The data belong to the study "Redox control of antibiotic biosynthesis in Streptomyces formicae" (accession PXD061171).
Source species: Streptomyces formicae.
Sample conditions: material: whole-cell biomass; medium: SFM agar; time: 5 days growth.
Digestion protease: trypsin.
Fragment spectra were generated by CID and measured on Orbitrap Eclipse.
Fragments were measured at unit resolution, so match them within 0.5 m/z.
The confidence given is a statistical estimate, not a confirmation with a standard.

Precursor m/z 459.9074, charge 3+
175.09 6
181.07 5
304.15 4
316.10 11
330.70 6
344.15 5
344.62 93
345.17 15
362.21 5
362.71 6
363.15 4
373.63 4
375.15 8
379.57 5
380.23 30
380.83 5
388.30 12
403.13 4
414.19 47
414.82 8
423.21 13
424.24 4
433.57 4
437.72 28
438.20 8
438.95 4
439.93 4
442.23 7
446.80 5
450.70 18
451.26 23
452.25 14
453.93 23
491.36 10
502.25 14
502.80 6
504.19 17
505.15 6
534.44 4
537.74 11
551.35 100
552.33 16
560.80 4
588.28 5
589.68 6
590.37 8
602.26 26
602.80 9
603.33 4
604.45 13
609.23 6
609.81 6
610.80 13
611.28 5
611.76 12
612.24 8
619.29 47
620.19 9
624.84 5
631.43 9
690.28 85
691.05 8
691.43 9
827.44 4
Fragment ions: 175.09 (y1+), 304.15 (y2+), 375.15 (y3+), 504.19 (y4+), 619.29 (y5+), 690.28 (y6+), 827.44 (y7+), 414.19 (y7++), 551.35 (b2+), 344.62 (b3++), 380.23 (b4++), 437.72 (b5++), 502.25 (b6++), 537.74 (b7++), 602.80 (b8++), 453.93 (prec-H2O+++), 505.15 (y4+ isotope), 552.33 (b2+ isotope), 620.19 (y5+ isotope)
Proposed sequence: [TMTpro]-FVHADEAER
How sure: firm, 99%
Alternatives: -
Mods: a TMTpro tag on the N-terminus
Theoretical neutral mass: 1376.7009 Da
Share of listed intensity explained: 60%
Bond coverage: 7 of 8
Species: Streptomyces formicae
Observed mass: 1376.700 Da